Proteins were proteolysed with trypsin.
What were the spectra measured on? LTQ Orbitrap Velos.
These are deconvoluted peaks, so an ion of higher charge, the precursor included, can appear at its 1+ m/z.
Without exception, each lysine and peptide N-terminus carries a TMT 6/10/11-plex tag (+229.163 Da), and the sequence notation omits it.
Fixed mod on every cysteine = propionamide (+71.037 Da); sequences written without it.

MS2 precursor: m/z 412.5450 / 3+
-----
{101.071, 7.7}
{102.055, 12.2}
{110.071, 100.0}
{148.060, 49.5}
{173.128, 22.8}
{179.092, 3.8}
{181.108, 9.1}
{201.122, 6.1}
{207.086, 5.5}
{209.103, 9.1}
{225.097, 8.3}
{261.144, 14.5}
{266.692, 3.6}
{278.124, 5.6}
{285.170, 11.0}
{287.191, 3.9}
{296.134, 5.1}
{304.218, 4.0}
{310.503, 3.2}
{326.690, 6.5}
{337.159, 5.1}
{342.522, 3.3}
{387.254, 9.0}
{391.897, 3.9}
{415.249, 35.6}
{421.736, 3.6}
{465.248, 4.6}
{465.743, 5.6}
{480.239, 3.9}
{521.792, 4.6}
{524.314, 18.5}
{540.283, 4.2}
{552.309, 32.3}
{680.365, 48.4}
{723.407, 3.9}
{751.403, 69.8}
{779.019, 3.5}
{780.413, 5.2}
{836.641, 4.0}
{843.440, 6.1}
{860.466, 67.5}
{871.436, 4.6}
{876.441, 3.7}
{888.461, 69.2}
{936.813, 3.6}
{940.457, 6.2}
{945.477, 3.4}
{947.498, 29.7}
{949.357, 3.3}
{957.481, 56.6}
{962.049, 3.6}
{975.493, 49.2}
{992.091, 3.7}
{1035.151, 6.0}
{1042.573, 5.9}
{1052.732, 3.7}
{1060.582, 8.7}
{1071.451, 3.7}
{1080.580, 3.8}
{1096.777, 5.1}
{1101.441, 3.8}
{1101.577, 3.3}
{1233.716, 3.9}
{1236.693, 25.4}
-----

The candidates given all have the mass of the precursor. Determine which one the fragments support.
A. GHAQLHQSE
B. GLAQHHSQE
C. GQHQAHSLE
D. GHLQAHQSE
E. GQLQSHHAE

Which one? C, GQHQAHSLE.

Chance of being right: 0.90
Annotated peaks:
  148.060 y1
  261.144 y2
  287.191 b1
  415.249 b2
  552.309 b3
  680.365 b4
  751.403 b5
  888.461 b6
  975.493 b7
  871.436 b6-NH3
  957.481 b7-H2O
  387.254 a2
  524.314 a3
  723.407 a5
  860.466 a6
  947.498 a7
  173.128 int. SL-CO
  181.108 int. AH-CO
  201.122 int. SL
  207.086 int. HS-H2O
  209.103 int. AH
  225.097 int. HS
  278.124 int. AHS-H2O
  296.134 int. AHS
  337.159 int. HQA
  101.071 imm. Q
  102.055 imm. E
  110.071 imm. H